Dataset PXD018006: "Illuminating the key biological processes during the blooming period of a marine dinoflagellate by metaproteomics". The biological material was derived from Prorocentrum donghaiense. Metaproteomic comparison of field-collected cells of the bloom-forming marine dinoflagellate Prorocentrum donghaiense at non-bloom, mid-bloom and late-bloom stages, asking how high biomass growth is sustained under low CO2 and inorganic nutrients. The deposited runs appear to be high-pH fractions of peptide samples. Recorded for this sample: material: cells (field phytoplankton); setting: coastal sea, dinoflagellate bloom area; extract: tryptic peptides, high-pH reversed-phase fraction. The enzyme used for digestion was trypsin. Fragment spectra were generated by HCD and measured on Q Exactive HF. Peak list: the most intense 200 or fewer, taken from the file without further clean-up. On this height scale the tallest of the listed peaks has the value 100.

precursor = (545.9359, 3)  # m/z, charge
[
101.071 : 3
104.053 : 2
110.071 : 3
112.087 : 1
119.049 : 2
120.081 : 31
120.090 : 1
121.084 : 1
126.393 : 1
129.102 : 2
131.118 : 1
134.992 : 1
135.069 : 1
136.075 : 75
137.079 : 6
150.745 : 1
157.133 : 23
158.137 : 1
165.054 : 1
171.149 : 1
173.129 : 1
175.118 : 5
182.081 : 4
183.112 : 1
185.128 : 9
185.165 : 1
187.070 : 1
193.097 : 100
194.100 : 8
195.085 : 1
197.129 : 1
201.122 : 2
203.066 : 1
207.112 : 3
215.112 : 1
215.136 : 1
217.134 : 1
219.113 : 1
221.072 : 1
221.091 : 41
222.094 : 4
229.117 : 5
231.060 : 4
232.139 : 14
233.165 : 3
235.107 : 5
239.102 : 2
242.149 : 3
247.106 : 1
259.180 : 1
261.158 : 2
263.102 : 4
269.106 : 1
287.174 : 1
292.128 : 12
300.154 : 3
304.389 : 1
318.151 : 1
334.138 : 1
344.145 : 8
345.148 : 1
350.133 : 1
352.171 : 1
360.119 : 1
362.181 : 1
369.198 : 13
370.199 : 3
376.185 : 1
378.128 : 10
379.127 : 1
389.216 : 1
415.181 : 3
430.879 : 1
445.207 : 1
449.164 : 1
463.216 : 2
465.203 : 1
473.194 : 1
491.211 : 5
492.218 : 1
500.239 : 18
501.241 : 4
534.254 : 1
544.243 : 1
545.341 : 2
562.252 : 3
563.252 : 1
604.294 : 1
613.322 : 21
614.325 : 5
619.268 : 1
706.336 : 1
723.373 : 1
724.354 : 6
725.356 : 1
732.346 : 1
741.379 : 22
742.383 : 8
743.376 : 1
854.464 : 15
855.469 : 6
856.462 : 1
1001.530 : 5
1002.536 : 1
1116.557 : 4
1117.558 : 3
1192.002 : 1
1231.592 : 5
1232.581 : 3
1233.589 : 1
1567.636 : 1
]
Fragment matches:
mz,ion
175.118,y1 +R
232.139,y2 +G
369.198,y3 +H
500.239,y4 +M
613.322,y5 +L
741.379,y6 +Q
854.464,y7 +L
1001.530,y8 +F
1116.557,y9 +D
1231.592,y10 +D
221.091,b2 +GY
292.128,b3 +A
215.112,y2-17
352.171,y3-17
724.354,y6-17
193.097,a2
157.133,internal-AL-28
185.128,internal-AL
195.085,internal-HG
201.122,internal-LD-28
203.066,internal-DD-28
207.112,internal-YA-28
229.117,internal-LD
231.060,internal-DD
233.165,internal-FL-28
235.107,internal-YA
242.149,internal-LQ
261.158,internal-FL
263.102,internal-DF
269.106,internal-MH
300.154,internal-ALD
344.145,internal-LDD
376.185,internal-DFL
378.128,internal-DDF
389.216,internal-FLQ
415.181,internal-ALDD
463.216,internal-YALD
491.211,internal-LDDF
101.071,imm. Q
104.053,imm. M
110.071,imm. H
112.087,imm. R-17
120.081,imm. F
136.075,imm. Y
121.084,imm. F iso1
137.079,imm. Y iso1
158.137,internal-AL-28 iso1
194.100,a2 iso1
222.094,b2 iso1
345.148,internal-LDD iso1
370.199,y3 iso1
492.218,internal-LDDF iso1
501.241,y4 iso1
614.325,y5 iso1
725.356,y6-17 iso1
742.383,y6 iso1
855.469,y7 iso1
1002.536,y8 iso1
1117.558,y9 iso1
Assignment: GYALDDFLQLMHGR, near certain
PTMs: none; Elemental formula: C73H110N20O21S; Error: -1.0 ppm; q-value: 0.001; Measured neutral mass: 1634.786 Da; Order not shown by the fragments: G1-Y2